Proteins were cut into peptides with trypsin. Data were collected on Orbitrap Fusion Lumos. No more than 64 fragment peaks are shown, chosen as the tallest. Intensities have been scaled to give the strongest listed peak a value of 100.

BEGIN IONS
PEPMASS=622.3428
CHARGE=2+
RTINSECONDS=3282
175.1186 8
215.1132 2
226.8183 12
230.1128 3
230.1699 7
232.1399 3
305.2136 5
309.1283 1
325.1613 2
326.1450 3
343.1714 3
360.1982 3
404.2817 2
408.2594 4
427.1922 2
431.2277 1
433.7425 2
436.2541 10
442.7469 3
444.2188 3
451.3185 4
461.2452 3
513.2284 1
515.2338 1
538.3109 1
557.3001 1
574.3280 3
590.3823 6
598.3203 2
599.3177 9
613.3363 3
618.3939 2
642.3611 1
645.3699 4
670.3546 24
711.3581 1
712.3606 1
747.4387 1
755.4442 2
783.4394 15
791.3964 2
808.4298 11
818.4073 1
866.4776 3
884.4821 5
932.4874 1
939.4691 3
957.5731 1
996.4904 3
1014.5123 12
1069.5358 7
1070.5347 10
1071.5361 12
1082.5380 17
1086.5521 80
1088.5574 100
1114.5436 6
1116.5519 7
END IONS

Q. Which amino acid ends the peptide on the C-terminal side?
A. Arginine, symbol R.

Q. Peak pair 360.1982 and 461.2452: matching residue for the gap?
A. Here the gap is 101.0470, a match for threonine (T) with its residue mass of 101.0477.

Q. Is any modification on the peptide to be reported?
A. Yes. Modification(s): a TMTpro tag on the N-terminus.

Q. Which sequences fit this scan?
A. (tmtpro)-MYALTQGR (99%)

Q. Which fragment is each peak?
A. 175.1186 is y1, 232.1399 is y2, 360.1982 is y3, 461.2452 is y4, 574.3280 is y5, 645.3699 is y6, 808.4298 is y7, 436.2541 is b1, 599.3177 is b2, 670.3546 is b3, 783.4394 is b4, 884.4821 is b5, 215.1132 is y2-NH3, 343.1714 is y3-NH3, 444.2188 is y4-NH3, 557.3001 is y5-NH3, 791.3964 is y7-NH3, 866.4776 is b5-H2O, 408.2594 is a1, 642.3611 is a3, 755.4442 is a4, 613.3363 is precursor-H2O^2, 305.2136 is whole tag

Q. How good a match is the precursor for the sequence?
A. With a calculated m/z of 622.3430, the error comes to -0.4 ppm.

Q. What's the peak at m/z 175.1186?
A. The ion at m/z 175.1186 is y1, corresponding to the last residue (R), charge 1+.

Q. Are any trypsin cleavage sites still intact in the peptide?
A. No missed sites.